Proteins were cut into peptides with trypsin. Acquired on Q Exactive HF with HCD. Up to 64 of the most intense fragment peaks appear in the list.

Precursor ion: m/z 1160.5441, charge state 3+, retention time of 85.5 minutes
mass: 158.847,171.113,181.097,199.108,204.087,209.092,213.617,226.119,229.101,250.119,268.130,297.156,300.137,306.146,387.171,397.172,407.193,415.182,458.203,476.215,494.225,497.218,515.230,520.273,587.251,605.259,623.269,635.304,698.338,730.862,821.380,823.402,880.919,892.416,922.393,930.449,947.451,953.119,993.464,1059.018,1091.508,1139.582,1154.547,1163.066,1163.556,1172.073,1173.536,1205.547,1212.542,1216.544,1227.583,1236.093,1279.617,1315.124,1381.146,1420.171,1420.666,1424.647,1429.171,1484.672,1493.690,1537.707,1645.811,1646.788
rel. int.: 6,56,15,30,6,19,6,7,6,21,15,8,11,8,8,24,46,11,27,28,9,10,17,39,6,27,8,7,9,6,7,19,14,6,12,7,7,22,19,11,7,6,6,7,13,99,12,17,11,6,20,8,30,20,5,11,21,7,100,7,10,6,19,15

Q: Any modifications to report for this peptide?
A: Yes: cyclisation to pyroglutamate on the N-terminus.

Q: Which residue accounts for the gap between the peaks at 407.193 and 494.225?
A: The peaks are 87.032 apart, matching serine (S) with residue mass 87.032.

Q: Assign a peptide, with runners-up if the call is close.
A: [Gln->pyro-Glu]-QPPTSEPMASQPEGSLVDGQRVPDTAWDGTQSK, probability 99%

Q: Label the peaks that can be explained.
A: 171.113 (internal PT-CO), 181.097 (a(2)), 199.108 (internal PT), 209.092 (b(2)), 226.119 (internal QP), 229.101 (internal PM), 300.137 (internal PMA), 306.146 (b(3)), 387.171 (internal PMAS), 407.193 (b(4)), 415.182 (internal PTSE), 476.215 (b(5)-H2O), 494.225 (b(5)), 515.230 (internal PMASQ), 520.273 (y(5)), 605.259 (b(6)-H2O), 623.269 (b(6)), 635.304 (y(6)), 730.862 (y(13)^2), 821.380 (y(7)), 823.402 (y(15)^2), 880.919 (y(16)^2), 892.416 (y(8)), 922.393 (b(9)), 930.449 (y(17)^2), 993.464 (y(9)), 1059.018 (y(20)^2), 1154.547 (p-H2O^3), 1163.066 (y(22)-H2O^2), 1163.556 (y(22)-NH3^2), 1172.073 (y(22)^2), 1205.547 (y(11)), 1216.544 (b(12)-H2O), 1227.583 (y(23)-NH3^2), 1236.093 (y(23)^2), 1279.617 (y(24)^2), 1315.124 (y(25)^2), 1420.171 (y(27)-H2O^2), 1420.666 (y(27)-NH3^2), 1429.171 (y(27)^2), 1493.690 (y(28)^2), 1645.811 (y(15))

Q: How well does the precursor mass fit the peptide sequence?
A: Using the theoretical m/z of 1160.5388, one obtains an error of +4.5 ppm.

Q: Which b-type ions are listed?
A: b2, b3, b4, b5, b6 and b9.